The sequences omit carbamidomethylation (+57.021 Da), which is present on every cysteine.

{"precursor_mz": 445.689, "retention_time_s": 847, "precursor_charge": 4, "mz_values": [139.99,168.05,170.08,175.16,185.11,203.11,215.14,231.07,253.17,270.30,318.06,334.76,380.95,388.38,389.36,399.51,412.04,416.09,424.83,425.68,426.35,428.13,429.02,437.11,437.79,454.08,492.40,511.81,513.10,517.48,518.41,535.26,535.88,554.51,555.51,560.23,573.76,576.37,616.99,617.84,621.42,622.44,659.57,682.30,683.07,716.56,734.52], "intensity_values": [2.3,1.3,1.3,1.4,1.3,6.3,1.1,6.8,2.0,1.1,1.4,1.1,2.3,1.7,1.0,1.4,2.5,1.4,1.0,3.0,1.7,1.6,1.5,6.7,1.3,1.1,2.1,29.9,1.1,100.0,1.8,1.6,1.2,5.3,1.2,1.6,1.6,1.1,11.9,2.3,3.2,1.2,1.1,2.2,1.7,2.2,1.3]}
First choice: TEWMYYHGHGGCPGK
Posterior probability: 98%
Formula: C79H106N22O22S2 | Calculated monoisotopic mass: 1778.7293 Da | Bond coverage: 3 of 14 | Protein match: Uncharacterized protein (Tb11.02.2250, Q385V2) | Location: 1325-1339 | Order not fixed by the main ion series: T1-E2, Y5-K15
Ions assigned: 203.11 -> a_2; 231.07 -> b_2; 511.81 -> y_13-NH3^3; 517.48 -> y_13^3; 616.99 -> y_11^2; 682.30 -> y_12^2

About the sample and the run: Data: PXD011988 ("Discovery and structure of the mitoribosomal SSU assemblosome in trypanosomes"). This one is from Trypanosoma brucei brucei TREU927. Sample conditions: strain: TREU927; material: affinity-purified mitoribosomal small subunit assembly intermediate. The protease here was trypsin. Mass spectrometer used: LTQ Orbitrap Elite. Low-resolution MS/MS; allow 0.5 m/z on fragment masses.